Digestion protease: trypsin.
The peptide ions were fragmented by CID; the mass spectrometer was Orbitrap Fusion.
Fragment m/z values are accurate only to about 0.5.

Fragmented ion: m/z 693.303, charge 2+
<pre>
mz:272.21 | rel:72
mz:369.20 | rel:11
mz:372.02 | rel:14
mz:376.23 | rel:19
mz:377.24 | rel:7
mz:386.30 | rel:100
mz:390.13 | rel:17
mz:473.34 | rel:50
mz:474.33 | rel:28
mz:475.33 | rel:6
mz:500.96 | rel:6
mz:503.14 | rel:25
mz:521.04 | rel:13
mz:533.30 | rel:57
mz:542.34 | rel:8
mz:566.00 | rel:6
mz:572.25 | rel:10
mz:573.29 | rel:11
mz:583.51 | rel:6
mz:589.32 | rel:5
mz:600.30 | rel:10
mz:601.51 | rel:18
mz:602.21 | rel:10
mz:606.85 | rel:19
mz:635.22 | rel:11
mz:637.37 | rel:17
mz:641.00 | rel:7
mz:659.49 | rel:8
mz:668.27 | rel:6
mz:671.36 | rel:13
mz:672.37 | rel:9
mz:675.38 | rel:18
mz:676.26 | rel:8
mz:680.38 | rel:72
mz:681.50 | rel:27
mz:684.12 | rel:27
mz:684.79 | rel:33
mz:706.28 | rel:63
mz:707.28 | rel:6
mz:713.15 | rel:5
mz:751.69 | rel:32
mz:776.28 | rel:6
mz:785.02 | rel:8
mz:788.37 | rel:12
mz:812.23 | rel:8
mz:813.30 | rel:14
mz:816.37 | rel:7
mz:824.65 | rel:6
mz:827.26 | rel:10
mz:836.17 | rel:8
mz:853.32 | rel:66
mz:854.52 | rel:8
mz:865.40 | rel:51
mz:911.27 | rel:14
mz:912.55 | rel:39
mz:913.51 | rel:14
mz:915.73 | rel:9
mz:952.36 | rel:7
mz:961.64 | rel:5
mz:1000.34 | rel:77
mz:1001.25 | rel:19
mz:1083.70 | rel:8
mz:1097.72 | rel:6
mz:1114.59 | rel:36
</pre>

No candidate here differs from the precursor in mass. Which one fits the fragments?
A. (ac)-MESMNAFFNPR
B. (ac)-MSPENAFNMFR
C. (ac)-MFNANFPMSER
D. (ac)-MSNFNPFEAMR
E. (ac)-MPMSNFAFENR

Answer: A

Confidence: near certain
Fragment assignments:
y3	386.30
b8	1000.34
y5	680.38
y2	272.21
b7	853.32
b6	706.28
y4	533.30
y7	865.40
b9	1114.59
precursor-H2O++	684.79
y5 13C	681.50
b4-H2O	503.14
y10++	606.85
b8 13C	1001.25
y6++	376.23
b3	390.13
b5	635.22
y3-NH3	369.20
y9++	542.34
b6 13C	707.28